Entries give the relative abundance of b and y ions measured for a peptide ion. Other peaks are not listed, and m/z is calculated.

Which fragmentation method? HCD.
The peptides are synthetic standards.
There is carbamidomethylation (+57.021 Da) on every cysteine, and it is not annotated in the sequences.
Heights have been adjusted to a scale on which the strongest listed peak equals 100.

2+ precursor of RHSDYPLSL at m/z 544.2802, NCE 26
132.102 11 y1
219.134 60 y2
294.167 3 b2
330.148 15 b5²⁺
378.675 74 b6²⁺
381.199 1 b3
429.271 18 y4
435.217 28 b7²⁺
478.733 29 b8²⁺
496.226 17 b4
592.334 2 y5
659.290 100 b5
756.342 1 b6
869.426 79 b7
956.458 12 b8

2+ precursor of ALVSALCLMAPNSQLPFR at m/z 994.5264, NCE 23
175.119 4 y1
284.197 2 b3
371.229 1 b4
419.240 39 y3
442.266 6 b5
532.324 10 y4
555.350 12 b6
660.383 1 y5
715.381 10 b7
773.897 2 y13²⁺
809.416 1 y14²⁺
828.465 19 b8
852.932 4 y15²⁺
861.458 3 y7
902.466 3 y16²⁺
958.510 100 y8
959.505 61 b9
1029.548 54 y9
1030.542 58 b10
1160.588 27 y10
1273.672 11 y11
1433.703 15 y12
1456.729 2 b14
1546.787 4 y13
1569.813 7 b15

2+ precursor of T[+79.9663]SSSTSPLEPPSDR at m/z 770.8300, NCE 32
175.119 8 y1
269.053 2 b2
455.735 5 y8²⁺
474.231 4 y4
571.283 100 y5
700.326 8 y6
813.410 3 y7
910.463 42 y8
997.495 17 y9
1098.543 10 y10
1185.575 11 y11

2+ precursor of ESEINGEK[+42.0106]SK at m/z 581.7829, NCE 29
147.113 10 y1
217.082 9 b2
234.145 12 y2
346.124 20 b3
352.682 4 y6²⁺
404.250 17 y3
409.224 4 y7²⁺
533.293 5 y4
590.314 51 y5
704.357 100 y6
817.441 31 y7
946.484 14 y8
1033.516 5 y9

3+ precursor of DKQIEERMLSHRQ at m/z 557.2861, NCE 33
147.076 29 y1
244.129 35 b2
303.178 3 y2
372.188 11 b3
440.236 2 y3
450.233 2 b7²⁺
464.251 8 y7²⁺
485.272 2 b4
527.268 6 y4
528.772 22 y8²⁺
593.293 30 y9²⁺
614.314 2 b5
640.353 3 y5
649.835 82 y10²⁺
684.340 2 b11²⁺
713.865 100 y11²⁺
771.393 4 y6

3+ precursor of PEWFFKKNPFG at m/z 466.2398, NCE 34
223.108 15 y2
227.103 100 b2
320.160 24 y3
413.182 34 b3
434.203 6 y4
482.258 7 b7²⁺
492.769 6 y8²⁺
539.279 23 b8²⁺
560.250 21 b4
562.298 9 y5
585.808 4 y9²⁺
650.330 6 y10²⁺
690.393 12 y6
707.319 3 b5
835.414 5 b6
837.462 8 y7
963.509 4 b7
984.530 4 y8
1077.552 4 b8

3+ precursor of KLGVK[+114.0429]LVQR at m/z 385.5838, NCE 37
175.119 59 y1
242.186 7 b2
299.208 6 b3
303.178 51 y2
398.276 16 b4
402.246 100 y3
428.772 2 y6²⁺
515.330 93 y4
640.414 3 b5
757.468 6 y5
856.536 4 y6

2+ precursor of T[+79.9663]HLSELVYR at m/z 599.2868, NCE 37
175.119 21 y1
319.080 4 b2
338.182 9 y2
437.251 8 y3
508.780 10 y8²⁺
550.335 21 y4
679.377 16 y5
766.409 100 y6
879.493 81 y7
1016.552 4 y8

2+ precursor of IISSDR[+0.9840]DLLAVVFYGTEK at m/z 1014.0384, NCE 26
147.113 1 y1
227.175 21 b2
276.155 1 y2
314.207 7 b3
377.203 5 y3
434.225 23 y4
516.266 10 b5
597.288 22 y5
673.352 3 b6
744.356 50 y6
788.378 14 b7
843.425 52 y7
857.438 1 y15²⁺
900.954 7 y16²⁺
901.463 17 b8
942.493 46 y8
957.496 4 y17²⁺
1013.530 100 y9
1014.547 90 b9
1085.584 10 b10
1126.614 43 y10
1184.652 8 b11
1239.698 18 y11
1283.721 5 b12
1354.725 28 y12
1511.810 7 y13
1626.837 3 y14
1713.869 2 y15
1800.901 8 y16

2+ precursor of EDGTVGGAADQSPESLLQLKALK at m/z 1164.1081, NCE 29
147.113 13 y1
260.197 12 y2
331.234 41 y3
403.146 22 b4
459.329 36 y4
502.214 10 b5
572.413 24 y5
687.294 16 b8
700.472 35 y6
727.932 8 y13²⁺
758.332 13 b9
785.446 8 y14²⁺
813.556 24 y7
873.358 20 b10
884.994 18 y17²⁺
913.505 54 y18²⁺
926.640 12 y8
963.039 37 y19²⁺
1001.417 10 b11
1013.672 12 y9
1042.073 62 y21²⁺
1088.449 13 b12
1239.767 100 y11
1326.799 51 y12
1454.858 41 y13
1569.885 41 y14
1640.922 45 y15
1711.959 17 y16
1768.980 15 y17
1826.002 33 y18

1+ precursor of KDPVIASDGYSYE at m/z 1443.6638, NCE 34
148.060 2 y1
244.129 90 b2
311.124 11 y2
341.182 9 b3
398.156 9 y3
440.250 58 b4
553.334 100 b5
561.219 4 y4
618.241 4 y5
624.372 73 b6
711.404 30 b7
820.300 13 y7
826.430 75 b8
883.452 19 b9
891.337 11 y8
1004.421 9 y9
1046.515 42 b10
1133.547 20 b11
1200.542 24 y11
1296.611 13 b12

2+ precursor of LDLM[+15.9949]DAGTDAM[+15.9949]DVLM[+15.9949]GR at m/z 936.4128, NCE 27
175.119 15 y1
229.118 21 b2
232.140 65 y2
342.202 56 b3
379.176 63 y3
489.238 52 b4
492.260 81 y4
591.328 27 y5
604.265 37 b5
675.302 35 b6
706.355 34 y6
732.323 10 b7
765.815 6 y14²⁺
833.371 8 b8
853.391 26 y7
924.428 37 y8
948.398 8 b9
1039.455 42 y9
1140.502 37 y10
1197.524 100 y11
1268.561 31 y12
1383.588 32 y13

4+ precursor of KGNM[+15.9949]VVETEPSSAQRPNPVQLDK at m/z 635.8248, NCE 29
147.113 4 y1
262.140 3 y2
273.639 2 b5²⁺
323.173 3 b6²⁺
375.224 2 y3
387.694 1 b7²⁺
438.218 2 b8²⁺
447.202 3 b4
503.282 2 y4
512.943 46 y14³⁺
546.270 10 b5
597.833 4 y10²⁺
633.352 4 y11²⁺
645.339 13 b6
676.868 16 y12²⁺
720.384 20 y13²⁺
760.386 6 b21³⁺
768.910 100 y14²⁺
774.381 14 b7
833.431 4 y15²⁺
875.429 9 b8
883.955 4 y16²⁺
948.477 3 y17²⁺
1004.472 14 b9

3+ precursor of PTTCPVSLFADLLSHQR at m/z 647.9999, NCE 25
199.108 29 b2
303.178 7 y2
377.222 14 y6²⁺
440.236 14 y3
460.186 14 b4
470.254 7 y8²⁺
527.268 43 y4
543.788 7 y9²⁺
640.353 36 y5
643.846 7 y11²⁺
656.307 7 b6
741.907 100 y13²⁺
753.437 7 y6
821.922 36 y14²⁺
856.423 14 b8
868.464 21 y7
872.446 79 y15²⁺
922.970 36 y16²⁺
939.501 14 y8
1086.569 7 y9
1189.556 14 b11